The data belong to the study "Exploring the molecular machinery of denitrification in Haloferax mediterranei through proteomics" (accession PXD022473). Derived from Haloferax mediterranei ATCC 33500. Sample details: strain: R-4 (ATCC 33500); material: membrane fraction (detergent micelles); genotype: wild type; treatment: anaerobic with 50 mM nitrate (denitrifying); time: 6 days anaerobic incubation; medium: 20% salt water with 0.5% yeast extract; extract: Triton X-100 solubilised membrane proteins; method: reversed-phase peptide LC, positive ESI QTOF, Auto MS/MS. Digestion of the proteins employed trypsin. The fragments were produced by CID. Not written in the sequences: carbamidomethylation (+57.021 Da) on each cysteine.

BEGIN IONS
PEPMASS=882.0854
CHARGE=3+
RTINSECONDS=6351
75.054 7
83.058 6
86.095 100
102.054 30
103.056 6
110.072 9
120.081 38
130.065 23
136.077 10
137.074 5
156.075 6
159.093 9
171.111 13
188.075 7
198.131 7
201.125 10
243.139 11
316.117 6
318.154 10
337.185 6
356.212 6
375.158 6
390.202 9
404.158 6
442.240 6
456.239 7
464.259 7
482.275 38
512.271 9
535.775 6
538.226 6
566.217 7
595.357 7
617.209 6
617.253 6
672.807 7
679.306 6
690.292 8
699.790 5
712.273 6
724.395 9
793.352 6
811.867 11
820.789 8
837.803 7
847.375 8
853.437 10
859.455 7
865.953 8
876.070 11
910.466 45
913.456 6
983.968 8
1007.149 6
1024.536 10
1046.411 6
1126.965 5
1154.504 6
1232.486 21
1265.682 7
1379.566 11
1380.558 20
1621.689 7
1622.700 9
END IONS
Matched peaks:
482.275 → y4+
595.357 → y5+
724.395 → y6+
853.437 → y7+
910.466 → y8+
512.271 → y9++
1265.682 → y11+
566.217 → b4+
679.306 → b5+
1046.411 → b8+
1232.486 → b9+
1379.566 → b10+
690.292 → b10++
1621.689 → b12+
464.259 → y4-H2O+
538.226 → a4+
876.070 → prec-H2O+++
171.111 → internal-LG
390.202 → internal-FLE
86.095 → imm(L/I)
102.054 → imm(E)
110.072 → imm(H)
120.081 → imm(F)
136.077 → imm(Y)
159.093 → imm(W)
103.056 → imm(E) M+1
1622.700 → b12+ M+1
First choice: [Gln->pyro-Glu]-QQYYIDHDWFLELGEELPTHK
Certainty: very high
PTMs: cyclisation to pyroglutamate on the N-terminus | Molecular formula: C124H170N28O37 | Monoisotopic mass: 2643.2282 Da | Precursor error: +2.3 ppm | Explained intensity: 61% | Taxon: Haloferax mediterranei | Measured neutral mass: 2643.234 Da